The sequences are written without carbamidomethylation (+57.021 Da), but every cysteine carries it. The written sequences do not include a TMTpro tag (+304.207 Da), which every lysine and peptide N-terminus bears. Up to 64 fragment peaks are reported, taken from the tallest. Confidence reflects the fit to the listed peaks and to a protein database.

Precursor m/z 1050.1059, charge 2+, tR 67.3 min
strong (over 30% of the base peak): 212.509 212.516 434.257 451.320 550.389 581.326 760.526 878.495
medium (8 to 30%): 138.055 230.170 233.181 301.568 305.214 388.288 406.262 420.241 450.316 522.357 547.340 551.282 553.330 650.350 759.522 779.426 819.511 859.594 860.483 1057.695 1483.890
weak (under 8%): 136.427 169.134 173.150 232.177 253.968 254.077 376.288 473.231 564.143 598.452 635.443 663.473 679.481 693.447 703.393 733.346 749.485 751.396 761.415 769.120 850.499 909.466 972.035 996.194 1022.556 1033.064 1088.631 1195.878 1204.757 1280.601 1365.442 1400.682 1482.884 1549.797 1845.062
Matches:
1. DMVTTGLTGAVNLAK - 99%
Molecular formula: C79[13C]14H161N19[15N]4O28S
Calculated mass: 2098.1953 Da
Backbone bonds with an ion: 10 of 14
Source protein: Perilipin 4 (Plin4, M0R7S5)
Species: Rattus norvegicus
Neutral mass: 2098.197 Da
Residues the ladder does not order: T5-G6, T8-V11
Fragment assignments: 451.320: y1 +K | 522.357: y2 +A | 635.443: y3 +L | 749.485: y4 +N | 420.241: b1 +D | 551.282: b2 +M | 650.350: b3 +V | 751.396: b4 +T | 909.466: b6 +TG | 1022.556: b7 +L | 305.214: intact tag

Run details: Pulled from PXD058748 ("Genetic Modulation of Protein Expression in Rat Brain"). The sample was sourced from Rattus norvegicus. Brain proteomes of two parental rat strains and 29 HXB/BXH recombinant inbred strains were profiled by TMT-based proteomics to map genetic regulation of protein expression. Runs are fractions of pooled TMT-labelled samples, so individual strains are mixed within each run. Experimental condition: material: whole brain. The digesting enzyme was trypsin. Tandem mass spectra were obtained on Orbitrap Fusion by means of HCD fragmentation.